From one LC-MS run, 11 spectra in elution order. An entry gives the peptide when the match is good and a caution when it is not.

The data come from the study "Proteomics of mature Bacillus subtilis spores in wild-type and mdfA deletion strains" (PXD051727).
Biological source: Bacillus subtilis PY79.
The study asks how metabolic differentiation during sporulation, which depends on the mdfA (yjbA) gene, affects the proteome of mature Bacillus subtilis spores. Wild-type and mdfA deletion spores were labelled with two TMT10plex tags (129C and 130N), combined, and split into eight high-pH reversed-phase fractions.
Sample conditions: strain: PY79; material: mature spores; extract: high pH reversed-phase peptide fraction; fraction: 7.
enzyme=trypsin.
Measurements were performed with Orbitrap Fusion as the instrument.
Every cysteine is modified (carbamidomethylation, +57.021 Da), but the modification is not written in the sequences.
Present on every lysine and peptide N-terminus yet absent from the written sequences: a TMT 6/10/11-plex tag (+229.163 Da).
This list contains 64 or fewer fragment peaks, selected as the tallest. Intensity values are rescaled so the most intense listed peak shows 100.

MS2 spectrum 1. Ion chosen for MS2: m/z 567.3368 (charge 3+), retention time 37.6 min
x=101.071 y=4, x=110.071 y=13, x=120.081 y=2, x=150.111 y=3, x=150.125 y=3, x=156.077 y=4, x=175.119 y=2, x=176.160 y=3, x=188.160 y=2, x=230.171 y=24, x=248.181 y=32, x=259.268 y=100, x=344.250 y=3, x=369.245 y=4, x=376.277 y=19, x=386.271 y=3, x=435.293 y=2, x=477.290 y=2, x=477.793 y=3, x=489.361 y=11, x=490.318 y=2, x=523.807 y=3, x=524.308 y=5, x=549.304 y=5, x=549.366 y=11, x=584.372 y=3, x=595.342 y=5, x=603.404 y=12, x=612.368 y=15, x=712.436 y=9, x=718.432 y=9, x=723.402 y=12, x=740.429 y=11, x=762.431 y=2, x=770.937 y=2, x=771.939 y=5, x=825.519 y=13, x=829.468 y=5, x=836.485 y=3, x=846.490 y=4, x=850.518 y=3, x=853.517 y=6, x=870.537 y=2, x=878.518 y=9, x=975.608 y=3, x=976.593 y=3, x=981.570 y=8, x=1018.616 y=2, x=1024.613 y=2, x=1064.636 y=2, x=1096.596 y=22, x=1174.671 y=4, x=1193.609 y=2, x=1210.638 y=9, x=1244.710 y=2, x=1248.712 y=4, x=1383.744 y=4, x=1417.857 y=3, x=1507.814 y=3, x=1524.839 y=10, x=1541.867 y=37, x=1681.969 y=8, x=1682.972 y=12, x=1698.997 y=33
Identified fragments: {"376.277": "y1", "489.361": "y2", "603.404": "y3", "718.432": "y4", "846.490": "y5", "386.271": "b1", "612.368": "b3", "740.429": "b4", "853.517": "b5", "981.570": "b6", "1096.596": "b7", "1210.638": "b8", "829.468": "y5-NH3", "595.342": "b3-NH3", "723.402": "b4-NH3", "836.485": "b5-NH3", "1193.609": "b8-NH3", "584.372": "a3", "712.436": "a4", "825.519": "a5", "1698.997": "prec", "101.071": "immonium Q", "230.171": "cleaved tag"}
Leading candidate: RPEQLQDNLK isolated at M+1
P(correct): 99%
Modifications: only the fixed ones
Explained intensity: 42%
Backbone bonds with an ion: 8 of 9
Protein: Uncharacterized oxidoreductase YccK (yccK, P46905)
Location: 282-291
Stretches of unproven order: P2-E3

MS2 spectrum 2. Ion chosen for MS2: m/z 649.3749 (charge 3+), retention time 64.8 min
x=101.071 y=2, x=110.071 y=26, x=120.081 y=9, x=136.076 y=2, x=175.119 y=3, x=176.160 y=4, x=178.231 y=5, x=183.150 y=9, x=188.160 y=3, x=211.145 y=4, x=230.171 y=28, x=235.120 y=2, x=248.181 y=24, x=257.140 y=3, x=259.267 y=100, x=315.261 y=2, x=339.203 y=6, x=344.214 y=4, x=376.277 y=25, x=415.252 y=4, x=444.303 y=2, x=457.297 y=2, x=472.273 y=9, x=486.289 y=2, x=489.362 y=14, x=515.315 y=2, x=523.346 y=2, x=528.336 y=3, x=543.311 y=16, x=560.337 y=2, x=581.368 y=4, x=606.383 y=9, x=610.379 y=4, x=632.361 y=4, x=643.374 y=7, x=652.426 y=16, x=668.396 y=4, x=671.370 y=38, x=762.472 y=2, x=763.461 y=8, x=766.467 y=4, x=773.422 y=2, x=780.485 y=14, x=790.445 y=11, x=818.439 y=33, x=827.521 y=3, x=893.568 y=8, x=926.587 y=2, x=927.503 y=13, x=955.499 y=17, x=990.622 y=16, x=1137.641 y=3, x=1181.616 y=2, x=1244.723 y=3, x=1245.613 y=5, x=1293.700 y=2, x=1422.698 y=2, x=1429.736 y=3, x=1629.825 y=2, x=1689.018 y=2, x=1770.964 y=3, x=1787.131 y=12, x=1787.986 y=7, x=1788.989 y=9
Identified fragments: {"376.277": "y1", "489.362": "y2", "652.426": "y3", "780.485": "y4", "893.568": "y5", "990.622": "y6", "344.214": "b1", "472.273": "b2", "543.311": "b3", "671.370": "b4", "818.439": "b5", "955.499": "b6", "1293.700": "b9", "762.472": "y4-H2O", "763.461": "y4-NH3", "515.315": "a3", "643.374": "a4", "790.445": "a5", "927.503": "a6", "183.150": "int. PL-CO", "211.145": "int. PL", "235.120": "int. HP", "339.203": "int. PLQ", "101.071": "immonium Q", "110.071": "immonium H", "120.081": "immonium F", "136.076": "immonium Y", "230.171": "cleaved tag"}
Leading candidate: NQAQFHPLQYLK isolated at M+1
P(correct): 99%
Modifications: only the fixed ones
Explained intensity: 58%
Backbone bonds with an ion: 11 of 11
Protein: Putative Rieske 2Fe-2S iron-sulfur protein YhfW (yhfW, O07622)
Location: 177-188
Stretches of unproven order: none

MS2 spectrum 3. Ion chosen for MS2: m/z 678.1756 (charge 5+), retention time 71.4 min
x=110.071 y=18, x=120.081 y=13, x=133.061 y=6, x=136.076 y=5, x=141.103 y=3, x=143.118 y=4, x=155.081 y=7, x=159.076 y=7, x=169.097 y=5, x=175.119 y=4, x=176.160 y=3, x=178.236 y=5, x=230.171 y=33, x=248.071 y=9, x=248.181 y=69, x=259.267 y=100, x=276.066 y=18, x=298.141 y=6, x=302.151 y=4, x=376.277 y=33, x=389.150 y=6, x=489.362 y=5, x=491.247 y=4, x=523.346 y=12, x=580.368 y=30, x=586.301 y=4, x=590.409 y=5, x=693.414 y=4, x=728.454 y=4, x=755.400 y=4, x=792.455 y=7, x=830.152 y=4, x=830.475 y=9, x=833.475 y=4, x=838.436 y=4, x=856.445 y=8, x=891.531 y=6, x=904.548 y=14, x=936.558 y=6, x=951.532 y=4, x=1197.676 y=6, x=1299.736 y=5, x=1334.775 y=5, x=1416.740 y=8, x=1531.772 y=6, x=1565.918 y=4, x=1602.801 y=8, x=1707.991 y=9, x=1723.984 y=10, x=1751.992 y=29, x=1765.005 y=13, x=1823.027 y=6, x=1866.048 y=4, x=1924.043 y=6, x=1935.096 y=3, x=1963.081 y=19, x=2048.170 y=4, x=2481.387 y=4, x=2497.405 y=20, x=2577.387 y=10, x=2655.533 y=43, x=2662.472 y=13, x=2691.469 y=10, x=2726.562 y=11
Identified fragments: {"376.277": "y1", "523.346": "y2", "580.368": "y3", "904.548": "y6", "1707.991": "y11", "1765.005": "y12", "951.532": "y13++", "2497.405": "y20", "389.150": "int. IDC", "110.071": "immonium H", "120.081": "immonium F", "136.076": "immonium Y", "230.171": "cleaved tag"}
Leading candidate: TGIDCLAPALGSVHGPYKGEPNLGFK isolated at M+1
P(correct): 90%
Modifications: only the fixed ones
Explained intensity: 28%
Backbone bonds with an ion: 8 of 25
Protein: Probable fructose-bisphosphate aldolase (fbaA, P13243)
Location: 168-193
Stretches of unproven order: T1-L6, A7-V13, P16-E20, P21-L23

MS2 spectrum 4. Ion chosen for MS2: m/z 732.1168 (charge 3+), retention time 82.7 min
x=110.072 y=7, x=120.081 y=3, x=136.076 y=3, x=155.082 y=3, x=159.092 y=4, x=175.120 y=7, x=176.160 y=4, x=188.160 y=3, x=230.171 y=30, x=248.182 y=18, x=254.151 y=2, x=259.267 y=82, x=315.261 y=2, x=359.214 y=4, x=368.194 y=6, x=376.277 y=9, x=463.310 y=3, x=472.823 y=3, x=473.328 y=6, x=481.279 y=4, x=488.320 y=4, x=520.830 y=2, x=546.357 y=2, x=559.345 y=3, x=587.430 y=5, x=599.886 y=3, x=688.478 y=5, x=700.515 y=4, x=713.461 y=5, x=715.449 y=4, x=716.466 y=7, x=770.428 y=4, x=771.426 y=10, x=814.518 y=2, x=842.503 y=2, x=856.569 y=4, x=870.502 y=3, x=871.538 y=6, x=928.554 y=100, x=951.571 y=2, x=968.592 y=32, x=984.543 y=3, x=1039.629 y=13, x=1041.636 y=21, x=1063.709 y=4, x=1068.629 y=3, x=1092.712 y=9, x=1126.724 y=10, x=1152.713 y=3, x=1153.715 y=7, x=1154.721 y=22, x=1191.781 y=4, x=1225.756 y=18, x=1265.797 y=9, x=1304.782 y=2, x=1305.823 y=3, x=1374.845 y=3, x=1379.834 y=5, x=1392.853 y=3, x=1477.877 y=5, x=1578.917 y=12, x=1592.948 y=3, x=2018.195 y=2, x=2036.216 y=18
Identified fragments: {"175.120": "y1", "488.320": "y4", "715.449": "y6", "814.518": "y7", "871.538": "y8", "968.592": "y9", "1039.629": "y10", "1152.713": "y11", "1265.797": "y12", "1477.877": "y14", "359.214": "b1", "716.466": "b2", "928.554": "b4", "1041.636": "b5", "1154.721": "b6", "1225.756": "b7", "1379.834": "b9", "1592.948": "b11", "951.571": "y9-NH3", "688.478": "a2", "1126.724": "a6", "155.082": "int. PG", "254.151": "int. PGV", "368.194": "int. PGVN", "481.279": "int. PGVNI", "230.171": "cleaved tag", "1153.715": "y11 isotope"}
Leading candidate: EKPDILAPGVNIISLR isolated at M+1
P(correct): 99%
Modifications: only the fixed ones
Explained intensity: 56%
Backbone bonds with an ion: 12 of 15
Protein: Serine protease AprX (aprX, O31788)
Location: 343-358
Stretches of unproven order: P3-D4, I13-L15

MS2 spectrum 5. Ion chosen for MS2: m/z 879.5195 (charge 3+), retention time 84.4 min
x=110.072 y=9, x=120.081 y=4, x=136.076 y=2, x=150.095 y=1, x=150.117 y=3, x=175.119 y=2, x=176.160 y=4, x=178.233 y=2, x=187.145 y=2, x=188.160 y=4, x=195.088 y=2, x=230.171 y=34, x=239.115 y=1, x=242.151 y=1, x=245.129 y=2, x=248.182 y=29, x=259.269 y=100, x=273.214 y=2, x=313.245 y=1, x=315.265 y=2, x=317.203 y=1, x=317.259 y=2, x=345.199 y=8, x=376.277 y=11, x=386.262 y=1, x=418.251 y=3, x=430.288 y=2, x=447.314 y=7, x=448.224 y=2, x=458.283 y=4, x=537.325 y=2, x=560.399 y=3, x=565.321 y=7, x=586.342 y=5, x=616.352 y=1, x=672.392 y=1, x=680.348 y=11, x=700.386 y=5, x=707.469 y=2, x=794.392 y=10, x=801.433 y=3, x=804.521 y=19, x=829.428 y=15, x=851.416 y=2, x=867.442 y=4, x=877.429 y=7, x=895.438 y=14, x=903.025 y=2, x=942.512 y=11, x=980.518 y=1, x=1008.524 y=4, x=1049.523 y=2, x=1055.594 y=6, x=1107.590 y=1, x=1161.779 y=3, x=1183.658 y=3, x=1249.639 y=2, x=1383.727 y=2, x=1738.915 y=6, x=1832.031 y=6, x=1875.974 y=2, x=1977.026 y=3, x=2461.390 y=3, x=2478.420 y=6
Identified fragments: {"376.277": "y1", "447.314": "y2", "560.399": "y3", "707.469": "y4", "804.521": "y5", "1161.779": "y6", "345.199": "b1", "458.283": "b2", "586.342": "b3", "700.386": "b4", "829.428": "b5", "942.512": "b6", "1055.594": "b7", "1183.658": "b8", "1832.031": "b11", "317.203": "a1", "430.288": "a2", "672.392": "a4", "801.433": "a5", "120.081": "immonium F", "136.076": "immonium Y", "230.171": "cleaved tag"}
Leading candidate: DLQNELIQQYKPFIAK isolated at M+1
P(correct): 99%
Modifications: only the fixed ones
Explained intensity: 37%
Backbone bonds with an ion: 14 of 15
Protein: RNA polymerase sigma factor SigI (sigI, O31654)
Location: 31-46
Stretches of unproven order: Q9-Y10

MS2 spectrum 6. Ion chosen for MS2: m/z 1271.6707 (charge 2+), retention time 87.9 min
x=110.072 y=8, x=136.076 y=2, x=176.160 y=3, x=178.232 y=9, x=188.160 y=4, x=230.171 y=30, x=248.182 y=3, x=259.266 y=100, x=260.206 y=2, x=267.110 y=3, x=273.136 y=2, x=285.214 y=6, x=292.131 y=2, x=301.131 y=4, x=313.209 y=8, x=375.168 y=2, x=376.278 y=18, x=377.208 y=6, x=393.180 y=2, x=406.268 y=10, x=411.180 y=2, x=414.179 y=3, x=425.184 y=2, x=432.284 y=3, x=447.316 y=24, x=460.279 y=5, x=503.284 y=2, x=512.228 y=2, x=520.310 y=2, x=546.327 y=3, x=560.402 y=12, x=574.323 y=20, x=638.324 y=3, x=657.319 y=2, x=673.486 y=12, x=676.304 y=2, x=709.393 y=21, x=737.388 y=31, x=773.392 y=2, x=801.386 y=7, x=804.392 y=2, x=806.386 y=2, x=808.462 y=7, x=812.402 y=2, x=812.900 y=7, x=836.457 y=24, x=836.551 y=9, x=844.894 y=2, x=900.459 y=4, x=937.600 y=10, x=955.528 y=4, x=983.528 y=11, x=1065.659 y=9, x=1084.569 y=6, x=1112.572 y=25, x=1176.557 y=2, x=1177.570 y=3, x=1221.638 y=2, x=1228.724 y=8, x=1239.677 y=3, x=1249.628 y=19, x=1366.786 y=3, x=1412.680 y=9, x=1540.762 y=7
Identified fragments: {"376.278": "y1", "447.316": "y2", "560.402": "y3", "673.486": "y4", "836.551": "y5", "937.600": "y6", "1065.659": "y7", "1228.724": "y8", "377.208": "b1", "638.324": "b3", "801.386": "b4", "900.459": "b5", "657.319": "b8++", "460.279": "b2-CH4SO", "574.323": "b3-CH4SO", "737.388": "b4-CH4SO", "836.457": "b5-CH4SO", "983.528": "b6-CH4SO", "1112.572": "b7-CH4SO", "1249.628": "b8-CH4SO", "1540.762": "b10-CH4SO", "844.894": "b11-NH3++", "773.392": "a4", "375.168": "int. YQT-H2O", "393.180": "int. YQT", "414.179": "int. FEH", "425.184": "int. FNY", "110.072": "immonium H", "136.076": "immonium Y", "230.171": "cleaved tag"}
Leading candidate: M[Oxidation]FNYVFEHYQTYLIAK isolated at M+1
P(correct): 99%
Modifications: oxidation on M1
Explained intensity: 56%
Backbone bonds with an ion: 12 of 15
Protein: D-alanyl-D-alanine carboxypeptidase DacB (dacB, P35150)
Location: 259-274
Stretches of unproven order: F2-N3, F6-H8

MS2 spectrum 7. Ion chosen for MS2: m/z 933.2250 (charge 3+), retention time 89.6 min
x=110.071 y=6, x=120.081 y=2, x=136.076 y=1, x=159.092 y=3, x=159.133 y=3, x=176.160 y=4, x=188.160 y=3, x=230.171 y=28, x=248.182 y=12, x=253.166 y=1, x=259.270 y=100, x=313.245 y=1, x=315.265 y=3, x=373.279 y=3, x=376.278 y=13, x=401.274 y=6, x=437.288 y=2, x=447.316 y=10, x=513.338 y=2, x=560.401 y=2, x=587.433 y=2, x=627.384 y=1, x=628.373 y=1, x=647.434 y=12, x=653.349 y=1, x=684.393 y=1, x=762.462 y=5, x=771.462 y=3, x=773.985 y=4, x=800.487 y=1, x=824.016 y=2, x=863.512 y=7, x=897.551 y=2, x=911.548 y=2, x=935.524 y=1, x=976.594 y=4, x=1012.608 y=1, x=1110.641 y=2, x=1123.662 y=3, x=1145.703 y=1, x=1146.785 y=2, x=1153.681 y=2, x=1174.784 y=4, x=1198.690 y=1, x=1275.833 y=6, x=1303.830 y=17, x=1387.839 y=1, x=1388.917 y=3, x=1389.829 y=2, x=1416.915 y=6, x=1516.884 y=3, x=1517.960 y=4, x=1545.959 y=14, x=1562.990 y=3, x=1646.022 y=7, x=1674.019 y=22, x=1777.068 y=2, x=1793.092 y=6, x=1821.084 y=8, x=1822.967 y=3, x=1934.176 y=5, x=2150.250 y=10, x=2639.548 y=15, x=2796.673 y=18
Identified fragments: {"376.278": "y1", "447.316": "y2", "560.401": "y3", "647.434": "y4", "762.462": "y5", "863.512": "y6", "976.594": "y7", "1123.662": "y8", "587.433": "b1", "1174.784": "b4", "1303.830": "b5", "1416.915": "b6", "1545.959": "b7", "1674.019": "b8", "1821.084": "b9", "1934.176": "b10", "2150.250": "b12", "1110.641": "b13-NH3++", "1146.785": "a4", "1275.833": "a5", "1388.917": "a6", "1517.960": "a7", "1646.022": "a8", "1793.092": "a9", "2796.673": "prec", "120.081": "immonium F", "230.171": "cleaved tag"}
Leading candidate: KTKEEIEQFLTDSLAK isolated at M+1
P(correct): 99%
Modifications: only the fixed ones
Explained intensity: 52%
Backbone bonds with an ion: 13 of 15
Protein: Thioredoxin-like protein YtpP (ytpP, O34357)
Location: 91-106
Stretches of unproven order: T2-E4

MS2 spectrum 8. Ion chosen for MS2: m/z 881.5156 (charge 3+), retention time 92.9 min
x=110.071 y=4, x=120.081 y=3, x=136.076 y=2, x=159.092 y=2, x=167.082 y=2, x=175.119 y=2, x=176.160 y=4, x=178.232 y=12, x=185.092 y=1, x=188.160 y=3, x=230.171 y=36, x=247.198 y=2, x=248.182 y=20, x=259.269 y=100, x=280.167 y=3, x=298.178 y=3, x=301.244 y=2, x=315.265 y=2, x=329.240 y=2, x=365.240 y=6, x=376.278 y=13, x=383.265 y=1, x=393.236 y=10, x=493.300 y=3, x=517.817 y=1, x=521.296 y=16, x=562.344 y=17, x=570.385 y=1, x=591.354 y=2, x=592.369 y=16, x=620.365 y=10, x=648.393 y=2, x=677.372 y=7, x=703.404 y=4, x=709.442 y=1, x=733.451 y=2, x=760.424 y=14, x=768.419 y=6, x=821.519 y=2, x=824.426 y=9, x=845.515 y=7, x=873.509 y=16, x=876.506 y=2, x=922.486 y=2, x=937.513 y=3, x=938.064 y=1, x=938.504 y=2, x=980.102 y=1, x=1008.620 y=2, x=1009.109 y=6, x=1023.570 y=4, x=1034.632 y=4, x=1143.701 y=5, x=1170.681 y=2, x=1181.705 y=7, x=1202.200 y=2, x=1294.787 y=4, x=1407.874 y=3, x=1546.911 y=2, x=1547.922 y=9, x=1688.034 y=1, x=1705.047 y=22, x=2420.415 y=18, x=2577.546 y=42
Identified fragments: {"376.278": "y1", "562.344": "y3", "677.372": "y4", "1034.632": "y5", "517.817": "y5++", "1181.705": "y6", "591.354": "y6++", "1294.787": "y7", "1407.874": "y8", "1705.047": "y11", "393.236": "b1", "521.296": "b2", "620.365": "b3", "824.426": "b5", "937.513": "b6", "1688.034": "y11-NH3", "703.404": "b4-CH4SO", "760.424": "b5-CH4SO", "873.509": "b6-CH4SO", "1170.681": "b9-CH4SO", "365.240": "a1", "493.300": "a2", "592.369": "a3", "280.167": "int. IPS-H2O", "298.178": "int. IPS", "733.451": "int. IFKN[Deamidated]", "120.081": "immonium F", "136.076": "immonium Y", "230.171": "cleaved tag"}
Leading candidate: YQVM[Oxidation]GIPSLLIFKN[Deamidated]GEK isolated at M+1
P(correct): 70%

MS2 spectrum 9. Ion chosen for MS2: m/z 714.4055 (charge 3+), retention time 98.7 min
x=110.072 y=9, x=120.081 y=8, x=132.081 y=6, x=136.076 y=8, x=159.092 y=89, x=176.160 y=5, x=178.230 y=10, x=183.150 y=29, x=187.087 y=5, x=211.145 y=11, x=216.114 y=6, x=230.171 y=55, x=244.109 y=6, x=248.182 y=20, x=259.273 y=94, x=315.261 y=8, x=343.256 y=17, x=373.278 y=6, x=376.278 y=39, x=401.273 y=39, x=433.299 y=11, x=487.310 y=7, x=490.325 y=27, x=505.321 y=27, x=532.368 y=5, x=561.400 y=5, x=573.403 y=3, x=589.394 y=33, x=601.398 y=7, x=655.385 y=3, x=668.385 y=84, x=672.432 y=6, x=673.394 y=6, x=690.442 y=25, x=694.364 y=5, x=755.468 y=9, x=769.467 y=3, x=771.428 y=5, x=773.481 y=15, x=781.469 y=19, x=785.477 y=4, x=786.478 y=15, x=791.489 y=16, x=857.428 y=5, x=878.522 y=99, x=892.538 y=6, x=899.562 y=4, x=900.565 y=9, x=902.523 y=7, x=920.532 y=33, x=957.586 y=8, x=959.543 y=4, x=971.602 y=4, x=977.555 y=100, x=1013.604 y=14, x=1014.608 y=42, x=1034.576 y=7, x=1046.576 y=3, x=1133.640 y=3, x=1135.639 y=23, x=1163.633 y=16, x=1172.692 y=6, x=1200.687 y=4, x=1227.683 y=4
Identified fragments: {"376.278": "y1", "505.321": "y2", "668.385": "y3", "781.469": "y4", "878.522": "y5", "343.256": "b1", "490.325": "b2", "589.394": "b3", "690.442": "b4", "791.489": "b5", "920.532": "b6", "977.555": "b7", "1163.633": "b8", "487.310": "y2-H2O", "672.432": "b4-H2O", "773.481": "b5-H2O", "902.523": "b6-H2O", "959.543": "b7-H2O", "315.261": "a1", "561.400": "a3", "892.538": "a6", "1135.639": "a8", "183.150": "int. PI-CO", "211.145": "int. PI", "216.114": "int. GW-CO", "244.109": "int. GW", "120.081": "immonium F", "136.076": "immonium Y", "159.092": "immonium W", "230.171": "cleaved tag"}
Leading candidate: IFVTTEGWVPIYEK isolated at M+1
P(correct): 99%
Modifications: only the fixed ones
Explained intensity: 68%
Backbone bonds with an ion: 13 of 13
Protein: Acireductone dioxygenase (mtnD, O31669)
Location: 160-173
Stretches of unproven order: none

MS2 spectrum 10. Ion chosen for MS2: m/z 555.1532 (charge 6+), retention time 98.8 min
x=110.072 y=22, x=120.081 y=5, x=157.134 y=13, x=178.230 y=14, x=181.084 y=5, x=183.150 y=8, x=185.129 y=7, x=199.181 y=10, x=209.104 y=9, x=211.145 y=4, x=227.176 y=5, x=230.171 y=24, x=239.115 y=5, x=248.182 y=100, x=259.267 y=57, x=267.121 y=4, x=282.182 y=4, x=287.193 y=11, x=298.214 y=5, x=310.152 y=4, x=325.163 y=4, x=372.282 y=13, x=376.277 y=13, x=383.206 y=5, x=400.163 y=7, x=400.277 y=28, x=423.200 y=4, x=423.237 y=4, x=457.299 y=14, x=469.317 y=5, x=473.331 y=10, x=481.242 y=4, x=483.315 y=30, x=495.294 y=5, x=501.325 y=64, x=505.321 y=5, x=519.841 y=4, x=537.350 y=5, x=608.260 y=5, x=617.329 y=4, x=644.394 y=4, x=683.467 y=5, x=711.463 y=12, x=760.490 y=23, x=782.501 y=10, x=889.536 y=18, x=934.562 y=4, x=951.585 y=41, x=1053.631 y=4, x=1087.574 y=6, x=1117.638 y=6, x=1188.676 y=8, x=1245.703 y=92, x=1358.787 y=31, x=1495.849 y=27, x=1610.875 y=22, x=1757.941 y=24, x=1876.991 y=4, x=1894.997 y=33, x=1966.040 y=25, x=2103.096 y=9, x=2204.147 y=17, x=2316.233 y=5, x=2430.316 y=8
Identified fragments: {"376.277": "y1", "505.321": "y2", "760.490": "y4", "889.536": "y5", "1117.638": "y7", "1188.676": "y8", "1245.703": "y9", "1358.787": "y10", "1495.849": "y11", "1610.875": "y12", "1757.941": "y13", "1894.997": "y14", "1966.040": "y15", "2103.096": "y16", "2204.147": "y17", "2430.316": "y19", "287.193": "b1", "400.277": "b2", "501.325": "b3", "711.463": "b5", "782.501": "b6", "644.394": "y3-NH3", "1876.991": "y14-H2O", "483.315": "b3-H2O", "372.282": "a2", "473.331": "a3", "683.467": "a5", "157.134": "int. LA-CO", "183.150": "int. PL-CO", "185.129": "int. LA", "199.181": "int. IL-CO", "209.104": "int. HA", "211.145": "int. PL", "227.176": "int. IL", "239.115": "int. TH", "282.182": "int. PLA", "298.214": "int. LAI", "310.152": "int. THA", "400.163": "int. HFD", "423.200": "int. DHIG", "423.237": "int. LTHA", "110.072": "immonium H", "120.081": "immonium F", "230.171": "cleaved tag"}
Leading candidate: GLTPLAILLTHAHFDHIGALDEVREK isolated at M+1
P(correct): 99%
Modifications: only the fixed ones
Explained intensity: 70%
Backbone bonds with an ion: 21 of 25
Protein: Probable metallo-hydrolase YqgX (yqgX, P54501)
Location: 44-69
Stretches of unproven order: P4-L5, L20-D21, V23-R24

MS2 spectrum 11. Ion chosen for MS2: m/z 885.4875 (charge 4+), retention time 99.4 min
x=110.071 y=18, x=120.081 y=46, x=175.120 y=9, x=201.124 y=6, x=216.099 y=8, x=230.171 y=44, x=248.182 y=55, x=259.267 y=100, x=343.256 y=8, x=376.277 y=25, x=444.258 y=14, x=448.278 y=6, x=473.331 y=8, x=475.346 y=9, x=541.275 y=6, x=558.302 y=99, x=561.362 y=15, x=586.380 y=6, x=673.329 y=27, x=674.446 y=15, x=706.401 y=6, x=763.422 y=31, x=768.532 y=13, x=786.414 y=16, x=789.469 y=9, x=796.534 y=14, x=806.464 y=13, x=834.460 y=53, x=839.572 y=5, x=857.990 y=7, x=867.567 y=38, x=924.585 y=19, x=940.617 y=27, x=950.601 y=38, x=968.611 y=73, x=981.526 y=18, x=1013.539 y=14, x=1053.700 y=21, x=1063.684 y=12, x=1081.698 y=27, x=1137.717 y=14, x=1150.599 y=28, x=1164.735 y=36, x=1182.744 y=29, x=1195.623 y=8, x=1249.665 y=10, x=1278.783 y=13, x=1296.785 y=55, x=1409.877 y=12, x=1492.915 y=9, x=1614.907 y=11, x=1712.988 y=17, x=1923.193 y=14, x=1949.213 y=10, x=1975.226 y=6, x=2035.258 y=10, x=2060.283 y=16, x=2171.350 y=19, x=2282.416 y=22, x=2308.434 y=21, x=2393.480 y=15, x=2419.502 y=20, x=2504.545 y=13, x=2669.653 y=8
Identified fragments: {"175.120": "y1", "444.258": "y4", "558.302": "y5", "673.329": "y6", "786.414": "y7", "1013.539": "y9", "1150.599": "y10", "1249.665": "y11", "796.534": "b5", "867.567": "b6", "968.611": "b7", "1081.698": "b8", "1182.744": "b9", "1296.785": "b10", "1409.877": "b11", "541.275": "y5-NH3", "950.601": "b7-H2O", "1063.684": "b8-H2O", "1164.735": "b9-H2O", "1278.783": "b10-H2O", "1492.915": "b12-H2O", "768.532": "a5", "839.572": "a6", "940.617": "a7", "1053.700": "a8", "201.124": "int. VT", "216.099": "int. TN", "110.071": "immonium H", "120.081": "immonium F", "230.171": "cleaved tag"}
Leading candidate: RVTPLATITNLTSGGFSTEIVHQVLN[Deamidated]NPTAR isolated at M+1
P(correct): 90%
Modifications: deamidation on N26
Explained intensity: 55%
Backbone bonds with an ion: 15 of 30
Protein: Putative sporulation-specific glycosylase YdhD (ydhD, O05495)
Location: 158-188
Stretches of unproven order: R1-L5, T12-I20, Q23-V24, P28-A30